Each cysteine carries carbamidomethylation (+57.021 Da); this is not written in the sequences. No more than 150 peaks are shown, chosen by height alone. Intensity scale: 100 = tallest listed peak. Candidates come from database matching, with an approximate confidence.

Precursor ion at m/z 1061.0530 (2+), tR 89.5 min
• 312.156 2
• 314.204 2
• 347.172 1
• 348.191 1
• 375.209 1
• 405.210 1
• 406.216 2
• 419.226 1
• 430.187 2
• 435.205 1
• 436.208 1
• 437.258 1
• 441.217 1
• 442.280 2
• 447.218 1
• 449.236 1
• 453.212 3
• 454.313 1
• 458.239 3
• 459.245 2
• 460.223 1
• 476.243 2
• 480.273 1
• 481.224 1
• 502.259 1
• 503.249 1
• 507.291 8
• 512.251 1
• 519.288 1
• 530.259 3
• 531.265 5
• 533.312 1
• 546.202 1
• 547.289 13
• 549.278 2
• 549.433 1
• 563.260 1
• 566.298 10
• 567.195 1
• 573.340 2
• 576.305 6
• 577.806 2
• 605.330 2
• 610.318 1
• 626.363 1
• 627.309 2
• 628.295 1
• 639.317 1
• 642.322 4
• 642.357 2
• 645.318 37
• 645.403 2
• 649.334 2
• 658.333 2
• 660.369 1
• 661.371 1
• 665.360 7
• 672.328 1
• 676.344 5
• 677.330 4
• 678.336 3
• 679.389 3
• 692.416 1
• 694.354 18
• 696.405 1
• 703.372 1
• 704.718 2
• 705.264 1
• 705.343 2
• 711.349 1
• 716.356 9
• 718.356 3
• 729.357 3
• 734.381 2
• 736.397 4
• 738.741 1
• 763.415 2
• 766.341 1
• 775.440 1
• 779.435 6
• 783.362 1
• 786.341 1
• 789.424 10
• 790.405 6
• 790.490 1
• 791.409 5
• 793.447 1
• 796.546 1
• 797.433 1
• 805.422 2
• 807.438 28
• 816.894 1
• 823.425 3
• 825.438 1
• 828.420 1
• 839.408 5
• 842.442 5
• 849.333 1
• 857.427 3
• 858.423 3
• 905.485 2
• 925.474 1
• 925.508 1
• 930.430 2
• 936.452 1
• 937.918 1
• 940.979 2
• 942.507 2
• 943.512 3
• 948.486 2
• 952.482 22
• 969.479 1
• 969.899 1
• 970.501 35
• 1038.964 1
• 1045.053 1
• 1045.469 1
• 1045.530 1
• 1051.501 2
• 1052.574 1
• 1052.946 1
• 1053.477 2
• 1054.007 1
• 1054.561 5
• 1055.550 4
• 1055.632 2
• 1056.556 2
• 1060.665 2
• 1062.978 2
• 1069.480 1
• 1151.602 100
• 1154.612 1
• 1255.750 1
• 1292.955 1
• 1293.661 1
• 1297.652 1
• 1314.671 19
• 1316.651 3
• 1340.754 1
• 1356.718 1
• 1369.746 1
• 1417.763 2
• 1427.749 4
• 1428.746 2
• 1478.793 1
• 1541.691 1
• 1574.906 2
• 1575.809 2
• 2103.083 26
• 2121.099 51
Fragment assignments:
447.218 → y4
645.318 → y6 +PT
716.356 → y7 +A
1151.602 → y11
576.305 → y11(2+)
1314.671 → y12 +Y
1427.749 → y13 +L
823.425 → y15(2+) +AF
547.289 → b5
694.354 → b6 +F
807.438 → b7 +L
970.501 → b8 +Y
430.187 → y4-NH3
627.309 → y6-H2O
628.295 → y6-NH3
312.156 → b3-NH3
458.239 → b4-H2O
530.259 → b5-NH3
676.344 → b6-H2O
677.330 → b6-NH3
789.424 → b7-H2O
790.405 → b7-NH3
952.482 → b8-H2O
519.288 → a5
942.507 → a8
2121.099 → precursor
348.191 → int ISF
419.226 → int ISFA
453.212 → int SFAF
507.291 → int PPQLA
459.245 → b4-H2O isotope
678.336 → b6-NH3 isotope
791.409 → b7-NH3 isotope
1428.746 → y13 isotope
Match: QISFAFLYPPQLAPTQDGK - firm, 99%
Elemental formula: C100H149N23O28
Bond coverage: 8 of 18
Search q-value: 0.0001
Precursor neutral mass: 2120.091 Da

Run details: Digestion of the proteins employed trypsin. Measured on timsTOF Pro.